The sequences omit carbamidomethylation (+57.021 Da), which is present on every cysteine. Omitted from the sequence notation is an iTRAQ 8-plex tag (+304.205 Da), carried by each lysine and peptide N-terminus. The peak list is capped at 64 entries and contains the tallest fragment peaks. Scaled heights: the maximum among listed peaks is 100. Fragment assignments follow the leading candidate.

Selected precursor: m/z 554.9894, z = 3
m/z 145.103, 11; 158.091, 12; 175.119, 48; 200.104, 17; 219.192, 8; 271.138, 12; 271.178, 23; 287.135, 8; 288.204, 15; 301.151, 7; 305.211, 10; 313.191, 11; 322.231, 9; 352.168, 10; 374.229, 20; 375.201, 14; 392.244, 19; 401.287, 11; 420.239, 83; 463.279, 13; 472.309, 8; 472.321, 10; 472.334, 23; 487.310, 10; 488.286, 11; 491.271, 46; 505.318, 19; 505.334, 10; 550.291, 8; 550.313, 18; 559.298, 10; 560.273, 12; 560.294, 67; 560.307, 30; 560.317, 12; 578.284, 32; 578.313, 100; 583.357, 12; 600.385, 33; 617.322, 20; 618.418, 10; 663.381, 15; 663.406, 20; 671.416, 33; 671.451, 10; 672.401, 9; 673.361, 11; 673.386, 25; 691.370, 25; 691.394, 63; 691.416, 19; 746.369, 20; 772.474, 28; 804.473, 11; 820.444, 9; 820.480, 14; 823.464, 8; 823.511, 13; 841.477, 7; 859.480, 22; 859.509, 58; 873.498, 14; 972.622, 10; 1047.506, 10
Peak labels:
* 175.119 = y1+
* 288.204 = y2+
* 401.287 = y3+
* 472.321 = y4+
* 600.385 = y5+
* 671.416 = y6+
* 772.474 = y7+
* 859.509 = y8+
* 420.239 = b1+
* 491.271 = b2+
* 578.313 = b3+
* 691.394 = b4+
* 804.473 = b5+
* 158.091 = y1-NH3+
* 271.178 = y2-NH3+
* 583.357 = y5-NH3+
* 841.477 = y8-H2O+
* 560.294 = b3-H2O+
* 673.386 = b4-H2O+
* 873.498 = b6-H2O+
* 392.244 = a1+
* 463.279 = a2+
* 550.313 = a3+
* 200.104 = int AQ
* 271.138 = int AQA
* 301.151 = int TAQ
* 305.211 = whole tag
Ranked matches: {"DASLLSTAQALLR": 0.99}
Monoisotopic mass: 1661.9619 Da
Share of listed intensity explained: 61%
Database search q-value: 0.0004
Protein: NAD(+) diphosphatase (NUDT13, A0ABI7ZQ66)
Organism: Felis catus
Precursor neutral mass: 1661.946 Da

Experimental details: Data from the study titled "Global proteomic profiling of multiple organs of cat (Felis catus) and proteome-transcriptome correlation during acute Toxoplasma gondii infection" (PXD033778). The origin of the sample is Felis catus. Conditions of this sample: time: 7 days post-infection. Cleaved with trypsin. Instrument used: TripleTOF 5600.